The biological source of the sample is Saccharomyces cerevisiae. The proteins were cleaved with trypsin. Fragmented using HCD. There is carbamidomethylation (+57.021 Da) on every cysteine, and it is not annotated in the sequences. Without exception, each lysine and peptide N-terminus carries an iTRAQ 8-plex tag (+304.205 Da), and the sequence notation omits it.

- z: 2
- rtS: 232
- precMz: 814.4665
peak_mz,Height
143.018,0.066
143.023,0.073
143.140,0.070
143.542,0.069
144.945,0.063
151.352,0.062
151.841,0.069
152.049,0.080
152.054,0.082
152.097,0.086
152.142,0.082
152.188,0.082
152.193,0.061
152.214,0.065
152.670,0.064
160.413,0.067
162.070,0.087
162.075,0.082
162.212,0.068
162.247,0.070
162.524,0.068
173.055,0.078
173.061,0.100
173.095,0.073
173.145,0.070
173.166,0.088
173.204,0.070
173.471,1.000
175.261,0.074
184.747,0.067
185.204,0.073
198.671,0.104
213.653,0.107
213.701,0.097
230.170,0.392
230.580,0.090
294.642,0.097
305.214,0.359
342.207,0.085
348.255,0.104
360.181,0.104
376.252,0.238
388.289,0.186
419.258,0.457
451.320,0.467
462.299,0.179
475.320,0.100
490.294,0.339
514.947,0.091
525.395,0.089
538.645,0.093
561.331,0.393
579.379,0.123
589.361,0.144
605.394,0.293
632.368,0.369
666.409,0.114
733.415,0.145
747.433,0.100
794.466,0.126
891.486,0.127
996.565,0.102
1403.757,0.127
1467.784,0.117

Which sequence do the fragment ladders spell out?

The precursor ion (m/z 814.4665, charge 2+) has a neutral mass of 1626.918 Da.

With water plus a proton (19.018) as the starting point, the y ladder from the C-terminus reads:
y1 451.320: +432.302 = K(+304.21)
y2 579.379: +128.059 = Q
y3 666.409: +87.030 = S
y ion 794.466: +128.057 = a gap (could be Q, or A + G, in either order)
y ion 996.565: +202.099 = tentatively T + T
Remaining mass between the last y ion and MH+: 631.36 = an unresolved gap

We read the b series from the N-terminus, starting from a proton (1.007):
b1 419.258: +418.251 = N with the terminal +304.21
b2 490.294: +71.036 = A
b3 561.331: +71.037 = A
b4 632.368: +71.037 = A
b5 733.415: +101.047 = T
b7 891.486: +158.071 = a gap (could be A + S, or G + T, in either order)

From b 733.415, y 794.466 and the neutral mass: 101.05 = T
From b 891.486, y 794.466 and the neutral mass: 57.02 = G
From b 891.486, y 666.409 and the neutral mass: 71.04 = A

The sequence assigned to this spectrum is NAAATTGASQK, and its computed mass is 1626.915 Da.

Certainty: 0.99
Peaks accounted for:
y1: 451.320
y2: 579.379
y3: 666.409
y5: 794.466
y7: 996.565
b1: 419.258
b2: 490.294
b3: 561.331
b4: 632.368
b5: 733.415
b7: 891.486
a2: 462.299
intact tag: 305.214